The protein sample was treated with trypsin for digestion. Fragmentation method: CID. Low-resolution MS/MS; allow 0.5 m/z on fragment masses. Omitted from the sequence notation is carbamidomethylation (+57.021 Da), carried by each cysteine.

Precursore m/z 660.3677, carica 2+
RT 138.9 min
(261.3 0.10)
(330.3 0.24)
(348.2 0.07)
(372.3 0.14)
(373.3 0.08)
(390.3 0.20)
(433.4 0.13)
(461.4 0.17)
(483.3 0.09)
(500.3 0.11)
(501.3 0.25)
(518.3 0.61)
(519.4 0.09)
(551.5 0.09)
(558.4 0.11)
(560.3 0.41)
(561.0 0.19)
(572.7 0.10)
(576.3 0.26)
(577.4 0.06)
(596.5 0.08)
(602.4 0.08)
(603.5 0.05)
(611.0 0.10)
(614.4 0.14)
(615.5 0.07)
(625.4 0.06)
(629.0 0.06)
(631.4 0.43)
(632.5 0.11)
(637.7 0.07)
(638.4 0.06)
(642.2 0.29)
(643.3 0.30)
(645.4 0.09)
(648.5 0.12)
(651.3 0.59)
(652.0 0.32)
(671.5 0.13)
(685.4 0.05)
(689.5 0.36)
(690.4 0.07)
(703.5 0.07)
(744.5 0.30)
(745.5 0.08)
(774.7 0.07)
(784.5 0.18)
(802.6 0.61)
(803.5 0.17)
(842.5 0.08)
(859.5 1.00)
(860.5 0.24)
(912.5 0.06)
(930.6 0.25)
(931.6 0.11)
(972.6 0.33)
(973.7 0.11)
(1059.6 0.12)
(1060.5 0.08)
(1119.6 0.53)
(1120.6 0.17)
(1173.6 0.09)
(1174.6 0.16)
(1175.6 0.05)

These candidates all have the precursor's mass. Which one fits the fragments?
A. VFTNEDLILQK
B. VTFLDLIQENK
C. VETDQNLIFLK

(B)

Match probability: 0.90
Fragment assignments:
y2 261.3
y3 390.3
y4 518.3
y5 631.4
y6 744.5
y7 859.5
y8 972.6
y9 1119.6
y9++ 560.3
y10++ 611.0
b3 348.2
b4 461.4
b5 576.3
b6 689.5
b7 802.6
b8 930.6
b9 1059.6
b10 1173.6
y4-H2O 500.3
y4-NH3 501.3
y5-NH3 614.4
y7-NH3 842.5
y9-H2O++ 551.5
b3-H2O 330.3
b5-H2O 558.4
b6-H2O 671.5
b7-H2O 784.5
b8-H2O 912.5
a4 433.4
prec-H2O++ 651.3
y4 M+1 519.4
b5 M+1 577.4
y5-NH3 M+1 615.5
y5 M+1 632.5
b6 M+1 690.4
y6 M+1 745.5
b7 M+1 803.5
y7 M+1 860.5
b8 M+1 931.6
y8 M+1 973.7
b9 M+1 1060.5
y9 M+1 1120.6